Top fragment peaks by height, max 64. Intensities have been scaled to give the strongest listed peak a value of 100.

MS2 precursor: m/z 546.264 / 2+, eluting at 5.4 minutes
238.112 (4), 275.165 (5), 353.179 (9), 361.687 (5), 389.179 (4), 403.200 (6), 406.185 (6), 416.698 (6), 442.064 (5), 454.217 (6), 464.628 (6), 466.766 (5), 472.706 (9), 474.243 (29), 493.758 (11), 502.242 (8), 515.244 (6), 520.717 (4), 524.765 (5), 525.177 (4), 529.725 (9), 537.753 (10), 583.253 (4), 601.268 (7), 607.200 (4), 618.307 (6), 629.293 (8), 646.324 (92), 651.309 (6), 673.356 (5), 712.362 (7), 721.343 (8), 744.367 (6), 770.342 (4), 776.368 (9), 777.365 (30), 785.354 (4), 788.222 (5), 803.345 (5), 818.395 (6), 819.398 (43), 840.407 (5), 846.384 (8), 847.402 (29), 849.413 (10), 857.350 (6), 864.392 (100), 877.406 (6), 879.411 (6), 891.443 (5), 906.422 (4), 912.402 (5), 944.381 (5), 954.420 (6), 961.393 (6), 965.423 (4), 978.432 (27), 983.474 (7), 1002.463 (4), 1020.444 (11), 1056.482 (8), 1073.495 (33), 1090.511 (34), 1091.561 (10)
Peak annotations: [(403.20, "y3 +NNR"), (474.24, "y4 +A"), (646.32, "y6 +TA"), (777.37, "y7 +M"), (389.18, "y7(2+)"), (864.39, "y8 +S"), (978.43, "y9 +N"), (629.29, "y6-NH3"), (846.38, "y8-H2O"), (961.39, "y9-NH3"), (601.27, "b6-NH3"), (785.35, "b8-H2O"), (537.75, "precursor-NH3(2+)")]
Proposed peptides: {"INSMTAANNR": 0.99}
Modifications: none
Calculated mass: 1090.5189 Da
Source protein: Uncharacterized protein (PDIGIT_LOCUS2142, A0A9W4U655)
Taxon: Periconia digitata
Neutral mass: 1090.513 Da
Residues whose order the peaks leave open: T5-A6, N8-R10

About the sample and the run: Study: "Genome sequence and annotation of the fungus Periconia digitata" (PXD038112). The sample was prepared from Periconia digitata. Conditions of this sample: strain: Y3 (CNCM I-4278); material: mycelium. Proteolytic enzyme: trypsin. The data come from timsTOF Pro.